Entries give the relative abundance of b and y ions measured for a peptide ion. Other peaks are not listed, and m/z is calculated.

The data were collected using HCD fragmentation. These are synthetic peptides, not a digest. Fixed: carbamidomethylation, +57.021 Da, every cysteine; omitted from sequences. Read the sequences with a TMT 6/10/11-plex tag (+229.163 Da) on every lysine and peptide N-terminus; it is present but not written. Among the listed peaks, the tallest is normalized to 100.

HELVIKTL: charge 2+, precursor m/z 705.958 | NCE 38
496.272[100] = b2
708.424[100] = b4
590.407[93] = y3
609.356[89] = b3
367.229[82] = b1
703.492[72] = y4
589.887[71] = b6++
1044.687[54] = y7
915.644[52] = y6
802.560[46] = y5
821.508[45] = b5
640.411[27] = b7++

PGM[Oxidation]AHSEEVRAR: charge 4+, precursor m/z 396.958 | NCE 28
251.166[100] = y4++
423.725[76] = y7++
492.254[34] = y8++
542.750[27] = b8++
328.505[24] = y8+++
384.244[20] = b2
527.773[12] = y9++
380.209[10] = y6++
352.184[7] = y9+++
370.192[7] = b5++
478.229[7] = b7++
531.280[7] = b3
602.317[7] = b4
175.119[5] = y1
246.156[5] = y2
315.688[5] = y5++
413.708[5] = b6++
447.226[2] = b10+++

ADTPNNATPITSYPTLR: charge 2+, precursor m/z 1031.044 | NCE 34
416.234[100] = b2
517.282[44] = b3
1047.583[44] = y9
1014.505[34] = b8
1544.807[33] = y14
913.458[22] = b7
1645.854[22] = y15
175.119[20] = y1
486.303[19] = y4
301.207[17] = b1
837.446[12] = y7
842.421[12] = b6
1219.668[11] = y11
728.378[9] = b5
736.399[8] = y6
1148.631[8] = y10
288.203[5] = y2
649.367[5] = y5
1224.642[5] = b10

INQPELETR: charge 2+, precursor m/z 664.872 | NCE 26
276.167[100] = y2
1053.578[80] = b7
343.254[40] = b1
585.356[40] = b3
811.451[40] = b5
986.490[40] = y8
518.293[20] = y4
744.389[20] = y6

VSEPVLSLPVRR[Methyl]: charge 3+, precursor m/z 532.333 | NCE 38
545.313[100] = b3
741.434[62] = b5
541.357[50] = y4
189.135[47] = y1
525.843[41] = y9++
271.182[27] = y4++
633.880[17] = y11++
854.518[14] = b6
642.366[11] = b4
941.551[11] = b7
329.239[10] = b1
371.240[10] = y6++
427.782[10] = y7++
703.932[10] = b11++
327.724[9] = y5++
416.271[7] = b2
654.441[5] = y5
1050.678[3] = y9
345.236[2] = y2
1054.635[2] = b8
444.304[1] = y3

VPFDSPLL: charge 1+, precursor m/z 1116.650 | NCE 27
788.419[100] = y7
688.387[98] = b4
329.239[69] = b1
775.419[48] = b5
342.239[14] = y3
985.556[14] = b7
573.360[8] = b3
429.271[4] = y4
426.291[2] = b2
872.472[2] = b6

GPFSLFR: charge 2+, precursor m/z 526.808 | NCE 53
287.192[100] = b1
175.119[94] = y1
531.313[64] = b3
618.345[40] = b4
384.244[15] = b2
322.187[11] = y2
522.303[7] = y4
435.271[4] = y3
669.372[4] = y5
766.425[3] = y6

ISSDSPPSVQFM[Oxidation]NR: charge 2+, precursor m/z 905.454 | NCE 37
632.345[100] = b4
719.377[46] = b5
343.254[39] = b1
430.286[17] = b2
175.119[15] = y1
1000.515[14] = b8
1099.583[13] = b9
1227.642[10] = b10
289.162[9] = y2
517.318[8] = b3
816.430[7] = b6
1178.562[6] = y10
1091.530[5] = y9
1374.710[3] = b11
583.266[2] = y4
711.324[2] = y5
994.477[2] = y8
1467.653[2] = y13
546.269[1] = y9++
897.425[1] = y7

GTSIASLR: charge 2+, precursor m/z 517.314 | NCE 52
175.119[100] = y1
475.271[97] = b3
588.355[50] = b4
659.393[26] = b5
388.239[25] = b2
287.192[17] = b1
446.272[13] = y4
288.203[11] = y2
375.235[7] = y3
746.425[6] = b6
559.356[4] = y5

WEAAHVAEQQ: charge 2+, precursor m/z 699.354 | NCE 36
412.716[100] = b5++
687.366[47] = b4
462.250[22] = b6++
497.769[16] = b7++
824.425[14] = b5
147.076[12] = y1
616.329[12] = b3
562.290[9] = b8++
545.292[8] = b2
275.135[6] = y2
416.250[4] = b1
923.494[4] = b6
626.320[2] = b9++
994.531[2] = b7
1123.573[1] = b8

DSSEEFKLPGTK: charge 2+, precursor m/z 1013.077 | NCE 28
631.398[100] = y4
1394.757[52] = b8
840.982[45] = y11++
1281.673[45] = b7
744.482[24] = y5
376.276[15] = y1
777.346[14] = b5
345.197[12] = b1
641.340[12] = b7++
624.908[11] = y7++
697.882[11] = b8++
924.415[10] = b6
648.304[9] = b4
1248.808[9] = y7
689.429[8] = y8++
1101.740[8] = y6
1377.851[7] = y8
1680.957[6] = y11
477.323[5] = y2
534.345[5] = y3
825.443[5] = b11++
432.229[4] = b2
519.261[4] = b3
551.373[4] = y6++
746.408[4] = b9++
797.466[4] = y10++
1649.879[4] = b11
753.950[3] = y9++
1548.831[3] = b10
774.919[2] = b10++
1506.893[2] = y9
1593.925[2] = y10
1491.810[1] = b9

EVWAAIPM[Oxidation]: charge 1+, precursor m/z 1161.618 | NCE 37
715.398[100] = b4
786.435[74] = b5
644.361[54] = b3
458.281[47] = b2
359.213[36] = b1
263.106[10] = y2
899.519[6] = b6
166.053[2] = y1